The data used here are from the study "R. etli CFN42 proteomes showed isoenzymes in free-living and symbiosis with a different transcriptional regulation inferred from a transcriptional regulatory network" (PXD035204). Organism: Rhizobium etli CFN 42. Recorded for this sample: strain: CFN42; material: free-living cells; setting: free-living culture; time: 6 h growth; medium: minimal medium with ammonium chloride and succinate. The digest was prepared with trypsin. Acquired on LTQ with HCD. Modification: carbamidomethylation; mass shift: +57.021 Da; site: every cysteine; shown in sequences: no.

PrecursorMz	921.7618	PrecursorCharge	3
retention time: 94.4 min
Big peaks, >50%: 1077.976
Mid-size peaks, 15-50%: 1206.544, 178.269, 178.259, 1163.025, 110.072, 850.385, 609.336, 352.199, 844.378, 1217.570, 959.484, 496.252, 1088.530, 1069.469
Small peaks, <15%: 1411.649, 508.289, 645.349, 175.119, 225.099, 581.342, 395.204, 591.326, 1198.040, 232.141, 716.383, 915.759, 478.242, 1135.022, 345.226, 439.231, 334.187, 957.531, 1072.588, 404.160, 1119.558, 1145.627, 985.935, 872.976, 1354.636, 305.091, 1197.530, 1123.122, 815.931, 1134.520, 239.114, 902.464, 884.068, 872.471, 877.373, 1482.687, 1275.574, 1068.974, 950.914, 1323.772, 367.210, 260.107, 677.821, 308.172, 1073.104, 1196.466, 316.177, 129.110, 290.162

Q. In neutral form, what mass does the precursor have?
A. (m/z − 1.00728) × 3 = 2762.264 Da.

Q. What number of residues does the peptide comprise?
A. Its length is 25 residues.

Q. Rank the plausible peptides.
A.
1) LTHSGLPSAEQCAGHEEGWAHYLGR [0.99]

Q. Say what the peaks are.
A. 175.119 -> y1, 232.141 -> y2, 345.226 -> y3, 508.289 -> y4, 645.349 -> y5, 716.383 -> y6, 902.464 -> y7, 959.484 -> y8, 1088.530 -> y9, 1217.570 -> y10, 1354.636 -> y11, 677.821 -> y11(2+), 1411.649 -> y12, 1482.687 -> y13, 985.935 -> y17(2+), 1077.976 -> y19(2+), 1134.520 -> y20(2+), 1163.025 -> y21(2+), 1206.544 -> y22(2+), 850.385 -> y23(3+), 884.068 -> y24(3+), 352.199 -> b3, 439.231 -> b4, 496.252 -> b5, 609.336 -> b6, 877.373 -> y15-NH3(2+), 1068.974 -> y19-H2O(2+), 1069.469 -> y19-NH3(2+), 1197.530 -> y22-H2O(2+), 1198.040 -> y22-NH3(2+), 334.187 -> b3-H2O, 478.242 -> b5-H2O, 591.326 -> b6-H2O, 581.342 -> a6, 915.759 -> parent-H2O(3+), 225.099 -> int. HS, 239.114 -> int. TH, 395.204 -> int. HSGL, 110.072 -> imm H, 1135.022 -> y20(2+) 13C